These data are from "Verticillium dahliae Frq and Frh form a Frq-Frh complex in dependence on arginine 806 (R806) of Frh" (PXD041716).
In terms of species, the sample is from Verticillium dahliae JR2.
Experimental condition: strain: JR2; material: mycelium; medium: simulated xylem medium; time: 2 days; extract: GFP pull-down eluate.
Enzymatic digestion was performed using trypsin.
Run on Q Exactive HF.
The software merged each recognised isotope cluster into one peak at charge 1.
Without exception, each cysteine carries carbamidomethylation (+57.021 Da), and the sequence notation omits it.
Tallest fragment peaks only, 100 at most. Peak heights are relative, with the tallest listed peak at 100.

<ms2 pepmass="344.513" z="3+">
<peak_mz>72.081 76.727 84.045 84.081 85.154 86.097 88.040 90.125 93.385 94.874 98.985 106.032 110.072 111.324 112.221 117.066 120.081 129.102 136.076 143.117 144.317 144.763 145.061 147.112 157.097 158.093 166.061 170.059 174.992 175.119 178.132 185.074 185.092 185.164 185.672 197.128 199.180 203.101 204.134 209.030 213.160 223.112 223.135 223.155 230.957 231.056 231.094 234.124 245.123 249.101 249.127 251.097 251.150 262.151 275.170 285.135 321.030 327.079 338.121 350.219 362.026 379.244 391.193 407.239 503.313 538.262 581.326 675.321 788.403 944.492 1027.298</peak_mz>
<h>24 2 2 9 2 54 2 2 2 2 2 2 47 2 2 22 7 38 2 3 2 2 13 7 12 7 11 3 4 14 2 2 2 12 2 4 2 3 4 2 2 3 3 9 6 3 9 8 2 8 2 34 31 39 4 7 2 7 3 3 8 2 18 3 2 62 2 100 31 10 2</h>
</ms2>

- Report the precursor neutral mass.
  Neutral mass = 3 × (m/z − 1.00728) = 1030.517 Da.

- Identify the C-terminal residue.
  It is arginine (R).

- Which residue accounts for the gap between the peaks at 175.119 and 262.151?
  Gap 87.032: serine (S), residue mass 87.032.

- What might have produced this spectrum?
  SGVLHFESR 0.99

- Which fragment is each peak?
  675.32 → y5
538.26 → y4
86.10 → Imm-L/I
110.07 → Imm-H
262.15 → y2
129.10 → internal GV-CO
788.40 → y6
251.15 → internal LH
72.08 → Imm-V
117.07 → a2
391.19 → y3
175.12 → y1
145.06 → b2
157.10 → internal GV
185.16 → internal VL-CO
944.49 → y8
223.16 → internal LH-CO
158.09 → y1-NH3
285.14 → internal HF
120.08 → Imm-F
350.22 → internal VLH
407.24 → internal GVLH
245.12 → y2-NH3
84.05 → Imm-E-H2O
213.16 → internal VL